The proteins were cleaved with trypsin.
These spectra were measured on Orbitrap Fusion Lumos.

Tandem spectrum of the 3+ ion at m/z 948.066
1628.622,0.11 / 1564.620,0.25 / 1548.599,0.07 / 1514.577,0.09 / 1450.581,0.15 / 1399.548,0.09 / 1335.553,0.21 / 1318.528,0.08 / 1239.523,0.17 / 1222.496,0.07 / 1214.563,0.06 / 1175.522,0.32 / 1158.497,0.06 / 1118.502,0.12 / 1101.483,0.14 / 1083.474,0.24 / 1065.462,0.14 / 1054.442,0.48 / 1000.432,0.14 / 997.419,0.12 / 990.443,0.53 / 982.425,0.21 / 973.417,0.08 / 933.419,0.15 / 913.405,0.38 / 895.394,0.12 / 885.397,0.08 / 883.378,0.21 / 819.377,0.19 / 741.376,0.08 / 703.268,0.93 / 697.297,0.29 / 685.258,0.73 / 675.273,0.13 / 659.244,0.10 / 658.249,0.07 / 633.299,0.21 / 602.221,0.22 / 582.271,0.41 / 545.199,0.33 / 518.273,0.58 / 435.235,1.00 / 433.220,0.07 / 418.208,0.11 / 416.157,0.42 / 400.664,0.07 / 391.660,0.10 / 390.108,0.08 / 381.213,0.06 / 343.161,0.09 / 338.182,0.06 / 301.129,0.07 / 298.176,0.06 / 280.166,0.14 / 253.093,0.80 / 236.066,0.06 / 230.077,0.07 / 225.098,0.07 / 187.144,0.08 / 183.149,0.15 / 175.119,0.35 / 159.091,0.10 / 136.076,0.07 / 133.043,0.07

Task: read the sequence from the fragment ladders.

At charge 3+, a precursor m/z of 948.066 gives a neutral mass of 2841.176 Da.

The y ladder begins at 19.018 (water plus a proton) and is read from the C-terminus:
y1 175.119: +156.101 = R
y2 338.182: +163.063 = Y
y3 435.235: +97.053 = P
y4 582.271: +147.036 = M(+15.99)
y5 697.297: +115.026 = D
y6 883.378: +186.081 = W
y7 997.419: +114.041 = N
y8 1054.442: +57.023 = G
y10 1239.523: +185.081 = possibly A + N, or G + Q (order not shown)
y11 1399.548: +160.025 = C(+57.02)
y12 1514.577: +115.029 = D
y13 1628.622: +114.045 = N
MH+ exceeds the last y ion by 1213.56, corresponding to an unassigned stretch

b ions read from the N-terminal end; the starting point is a proton (1.007):
b2 253.093: +252.086 = possibly D + H (order not shown)
b3 416.157: +163.064 = Y
b4 545.199: +129.042 = E
b5 602.221: +57.022 = G
b6 703.268: +101.047 = T
b8 913.405: +210.137 = possibly L/I + P (order not shown)
b9 1000.432: +87.027 = S
b10 1101.483: +101.051 = T
b11 1214.563: +113.080 = L/I

Result: (252.086 Da)YEGT(210.137 Da)STLNDC[Carbamidomethyl](185.081 Da)GNWDM[Oxidation]PYR, incomplete where a mass is shown. Mass does not tell L from I, so L stands for either.

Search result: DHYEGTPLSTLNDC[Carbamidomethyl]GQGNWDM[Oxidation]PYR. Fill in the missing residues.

- DH: calculated 252.086, observed 252.086
- PL: calculated 210.137, observed 210.137
- GQ: calculated 185.080, observed 185.081
The whole peptide comes to 2841.176 Da, against 2841.176 measured.

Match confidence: 0.99
Labelled peaks: 133.043 -> imm. C(cam), 136.076 -> imm. Y, 159.091 -> imm. W, 175.119 -> y_1, 225.098 -> a_2, 230.077 -> internal ND, 253.093 -> b_2, 280.166 -> internal PLS-H2O, 298.176 -> internal PLS, 301.129 -> internal HY, 338.182 -> y_2, 343.161 -> internal LND, 390.108 -> internal NDC[Carbamidomethyl], 391.660 -> b_7-H2O(2+), 400.664 -> b_7(2+), 416.157 -> b_3, 418.208 -> y_3-NH3, 435.235 -> y_3, 518.273 -> y_4-CH4SO, 545.199 -> b_4, 582.271 -> y_4, 602.221 -> b_5, 633.299 -> y_5-CH4SO, 675.273 -> a_6, 685.258 -> b_6-H2O, 697.297 -> y_5, 703.268 -> b_6, 819.377 -> y_6-CH4SO, 883.378 -> y_6, 895.394 -> b_8-H2O, 913.405 -> b_8, 933.419 -> y_7-CH4SO, 982.425 -> b_9-H2O, 990.443 -> y_8-CH4SO, 997.419 -> y_7, 1000.432 -> b_9, 1054.442 -> y_8, 1083.474 -> b_10-H2O, 1101.483 -> b_10, 1118.502 -> y_9-CH4SO, 1175.522 -> y_10-CH4SO, 1214.563 -> b_11, 1222.496 -> y_10-NH3, 1239.523 -> y_10, 1335.553 -> y_11-CH4SO, 1399.548 -> y_11, 1450.581 -> y_12-CH4SO, 1514.577 -> y_12, 1564.620 -> y_13-CH4SO, 1628.622 -> y_13